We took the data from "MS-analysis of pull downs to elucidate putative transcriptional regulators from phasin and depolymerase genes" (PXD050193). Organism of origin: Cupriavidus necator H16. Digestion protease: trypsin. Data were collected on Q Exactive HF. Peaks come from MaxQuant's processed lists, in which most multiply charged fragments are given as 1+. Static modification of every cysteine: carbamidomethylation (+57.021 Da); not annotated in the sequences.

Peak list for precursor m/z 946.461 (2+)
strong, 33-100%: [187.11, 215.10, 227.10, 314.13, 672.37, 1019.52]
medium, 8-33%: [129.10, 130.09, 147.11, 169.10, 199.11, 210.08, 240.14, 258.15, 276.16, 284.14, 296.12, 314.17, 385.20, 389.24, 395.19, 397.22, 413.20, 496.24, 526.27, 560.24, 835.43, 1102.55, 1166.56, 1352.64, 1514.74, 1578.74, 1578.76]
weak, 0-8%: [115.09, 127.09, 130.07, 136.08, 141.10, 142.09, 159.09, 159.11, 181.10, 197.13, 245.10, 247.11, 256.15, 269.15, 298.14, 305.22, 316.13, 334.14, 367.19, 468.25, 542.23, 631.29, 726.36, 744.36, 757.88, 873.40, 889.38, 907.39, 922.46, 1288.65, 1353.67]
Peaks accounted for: 187.11 a2; 215.10 b2; 1019.52 y8; 672.37 y5; 227.10 PE internal; 314.13 PES internal; 199.11 PE-CO internal; 1578.76 y13; 413.20 VPES internal; 296.12 PES-H2O internal; 147.11 y1; 560.24 PESVM(ox) internal; 258.15 y2-H2O; 284.14 PW internal; 1166.56 y9; 1102.55 y9-CH4SO; 276.16 y2; 389.24 y3; 129.10 y1-H2O; 130.09 y1-NH3; 397.22 PWL internal; 526.27 PWLE internal; 1352.64 y11; 835.43 y6; 314.17 b3; 245.10 M(ox)P internal; 1288.65 y11-CH4SO; 256.15 PW-CO internal; 136.08 immonium Y; 922.46 y7; 159.09 immonium W; 197.13 VP internal; 873.40 b8; 316.13 SVM(ox)-H2O internal; 334.14 SVM(ox) internal; 247.11 VM(ox) internal; 726.36 b7
Possible sequences: {"DVVPESVM(ox)PSYPWLEK": "99%"}
Molecular formula: C87H130N18O27S
Calculated monoisotopic mass: 1890.9074 Da
Bond coverage: 11 of 15
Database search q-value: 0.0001
From protein: Cbb3-type cytochrome oxidase, monoheme subunit II (ccoO, Q0K9A7)
Position in protein: 136-151
Precursor neutral mass: 1890.907 Da